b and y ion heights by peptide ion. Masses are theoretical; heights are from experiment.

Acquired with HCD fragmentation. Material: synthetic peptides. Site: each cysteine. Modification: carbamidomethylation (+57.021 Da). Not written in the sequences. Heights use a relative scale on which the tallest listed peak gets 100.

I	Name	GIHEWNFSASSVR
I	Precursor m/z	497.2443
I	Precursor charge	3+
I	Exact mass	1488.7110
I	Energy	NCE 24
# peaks
• [175.119,3] y1
• [224.629,3] y4++
• [260.148,3] y5++
• [274.187,3] y2
• [303.664,3] y6++
• [308.172,3] b3
• [361.219,14] y3
• [369.172,5] b6++
• [377.198,4] y7++
• [437.214,5] b4
• [442.706,13] b7++
• [448.251,67] y4
• [486.222,7] b8++
• [519.289,100] y5
• [606.321,95] y6
• [623.294,7] b5
• [737.337,36] b6
• [753.389,10] y7
• [884.405,16] b7
• [971.437,3] b8

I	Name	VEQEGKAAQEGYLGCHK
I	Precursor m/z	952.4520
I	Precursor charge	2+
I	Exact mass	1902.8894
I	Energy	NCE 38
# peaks
• [147.113,15] y1
• [229.118,54] b2
• [284.172,80] y2
• [357.177,59] b3
• [444.202,32] y3
• [486.219,28] b4
• [501.224,100] y4
• [543.241,7] b5
• [614.308,55] y5
• [671.336,6] b6
• [681.335,6] y12++
• [709.846,4] y13++
• [742.373,37] b7
• [777.371,27] y6
• [813.410,6] b8
• [834.393,63] y7
• [838.396,4] y15++
• [963.435,46] y8
• [1091.494,21] y9
• [1162.531,47] y10
• [1233.568,63] y11
• [1290.596,5] b12
• [1361.663,7] y12
• [1418.685,19] y13

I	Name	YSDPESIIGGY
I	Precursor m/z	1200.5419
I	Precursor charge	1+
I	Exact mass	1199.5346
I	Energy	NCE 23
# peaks
• [296.124,2] y3
• [366.130,1] b3
• [409.208,6] y4
• [522.292,5] y5
• [592.225,6] b5
• [609.324,9] y6
• [679.257,11] b6
• [792.341,96] b7
• [835.420,35] y8
• [905.425,100] b8
• [950.447,9] y9
• [962.447,28] b9
• [1019.468,21] b10
• [1037.479,1] y10